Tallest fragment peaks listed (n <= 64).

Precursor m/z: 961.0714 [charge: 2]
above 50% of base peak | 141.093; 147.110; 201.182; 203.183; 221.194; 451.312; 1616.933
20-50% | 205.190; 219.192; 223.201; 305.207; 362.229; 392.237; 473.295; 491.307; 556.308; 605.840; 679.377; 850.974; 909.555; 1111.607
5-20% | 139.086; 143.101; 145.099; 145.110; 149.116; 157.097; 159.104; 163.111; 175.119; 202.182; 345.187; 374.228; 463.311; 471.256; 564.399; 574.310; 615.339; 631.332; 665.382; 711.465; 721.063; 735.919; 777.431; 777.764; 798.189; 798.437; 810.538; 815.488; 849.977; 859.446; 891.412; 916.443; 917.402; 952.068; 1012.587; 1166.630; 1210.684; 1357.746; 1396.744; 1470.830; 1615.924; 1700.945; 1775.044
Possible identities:
1. [iTRAQ8plex]-GK[iTRAQ8plex]DSDVFIK[iTRAQ8plex], probability 0.90
PTMs: an iTRAQ 8-plex tag on the N-terminus, an iTRAQ 8-plex tag on K2 and an iTRAQ 8-plex tag on K9
Molecular formula: C66[13C]21H145N20[15N]3O24
Theoretical neutral mass: 1920.1448 Da
Precursor mass error: -8.6 ppm
Explained intensity: 27%
Cleavages seen: 6 of 8
Precursor neutral mass: 1920.128 Da
Peak assignments: 451.312 (y1); 564.399 (y2); 711.465 (y3); 810.538 (y4); 1012.587 (y6); 362.229 (b1); 909.555 (b3); 1111.607 (b5); 556.308 (b5²⁺); 1210.684 (b6); 605.840 (b6²⁺); 1357.746 (b7); 679.377 (b7²⁺); 1470.830 (b8); 735.919 (b8²⁺); 952.068 (precursor-H2O²⁺)

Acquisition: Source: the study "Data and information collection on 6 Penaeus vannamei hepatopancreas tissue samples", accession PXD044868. Species sampled: Penaeus vannamei. Sample details: material: hepatopancreas; treatment: white spot syndrome virus infection; time: 12 h post infection. The digestion used trypsin. The mass spectrometer used for acquisition was Q Exactive HF.